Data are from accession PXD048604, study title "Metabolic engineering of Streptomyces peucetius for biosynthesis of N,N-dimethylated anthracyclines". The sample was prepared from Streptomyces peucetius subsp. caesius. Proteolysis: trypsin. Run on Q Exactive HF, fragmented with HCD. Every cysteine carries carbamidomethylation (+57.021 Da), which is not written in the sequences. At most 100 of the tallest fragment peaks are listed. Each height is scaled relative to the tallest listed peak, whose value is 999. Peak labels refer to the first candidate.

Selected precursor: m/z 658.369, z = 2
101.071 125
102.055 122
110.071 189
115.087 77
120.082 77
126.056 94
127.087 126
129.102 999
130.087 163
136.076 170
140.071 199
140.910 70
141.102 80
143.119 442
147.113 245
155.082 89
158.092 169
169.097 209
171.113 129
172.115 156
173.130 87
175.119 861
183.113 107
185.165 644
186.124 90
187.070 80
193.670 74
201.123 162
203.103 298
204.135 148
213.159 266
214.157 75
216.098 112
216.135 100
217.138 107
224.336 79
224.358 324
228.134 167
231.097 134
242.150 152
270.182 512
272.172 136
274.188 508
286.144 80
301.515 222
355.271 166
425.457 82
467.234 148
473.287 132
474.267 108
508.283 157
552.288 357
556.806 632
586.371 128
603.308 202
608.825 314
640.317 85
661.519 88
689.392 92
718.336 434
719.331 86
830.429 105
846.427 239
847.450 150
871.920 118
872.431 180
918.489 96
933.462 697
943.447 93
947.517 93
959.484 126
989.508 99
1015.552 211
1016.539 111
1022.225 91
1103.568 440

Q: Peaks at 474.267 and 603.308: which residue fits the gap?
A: The match is glutamate (E): gap 129.041, residue mass 129.043.

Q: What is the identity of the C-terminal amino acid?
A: It is arginine (R).

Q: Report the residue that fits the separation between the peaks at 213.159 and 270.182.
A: A difference of 57.023 is observed; it matches glycine (G), residue mass 57.021.

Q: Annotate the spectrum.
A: 175.119 y1 +R, 274.188 y2 +V, 474.267 y4 +AE, 603.308 y5 +E, 718.336 y6 +D, 846.427 y7 +K, 933.462 y8 +S, 467.234 y8 2+, 1103.568 y10 +GL, 552.288 y10 2+, 608.825 y11 2+ +L, 213.159 b2 +VL, 270.182 b3 +G, 158.092 y1-NH3, 185.165 a2, 102.055 imm E

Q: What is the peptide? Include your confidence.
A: VLGLSKDEAEVR [99%]

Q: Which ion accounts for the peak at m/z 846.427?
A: Assignment for m/z 846.427: y7, i.e. the last 7 residues (KDEAEVR), charge 1+.

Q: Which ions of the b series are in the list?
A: b2 and b3.

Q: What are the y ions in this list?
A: y1, y2, y4, y5, y6, y7, y8, y10 and y11.